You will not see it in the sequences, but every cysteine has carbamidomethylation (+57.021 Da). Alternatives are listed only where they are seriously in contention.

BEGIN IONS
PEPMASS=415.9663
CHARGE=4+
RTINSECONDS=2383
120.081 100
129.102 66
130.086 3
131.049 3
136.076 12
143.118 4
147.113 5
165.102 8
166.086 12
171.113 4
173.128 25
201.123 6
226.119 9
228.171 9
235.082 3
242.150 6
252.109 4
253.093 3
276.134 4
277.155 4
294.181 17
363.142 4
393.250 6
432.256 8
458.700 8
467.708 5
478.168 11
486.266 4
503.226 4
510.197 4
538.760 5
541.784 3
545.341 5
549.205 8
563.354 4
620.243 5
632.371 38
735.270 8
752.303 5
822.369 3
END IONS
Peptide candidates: {"FQNHDAADKAAVVKF": "90%"}
Modifications: none | Elemental formula: C75H113N21O22 | Monoisotopic mass: 1659.8369 Da | Mass error: -0.5 ppm | Explained intensity: 34% | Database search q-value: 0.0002 | Source protein: Heterogeneous nuclear ribonucleoprotein A0 (HNRNPA0, Q13151) | Position in protein: 146-160 | Species: Homo sapiens | Observed mass: 1659.836 Da
Labelled peaks: 166.086 = y1 | 294.181 = y2 | 393.250 = y3 | 563.354 = y5 | 276.134 = b2 | 277.155 = y2-NH3 | 242.150 = int. AAV | 120.081 = immonium F

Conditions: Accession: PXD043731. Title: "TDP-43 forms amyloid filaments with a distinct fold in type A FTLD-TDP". The sample is from Homo sapiens. Protein digestion was performed with chymotrypsin. Precursors were fragmented using HCD; instrument: Orbitrap Eclipse.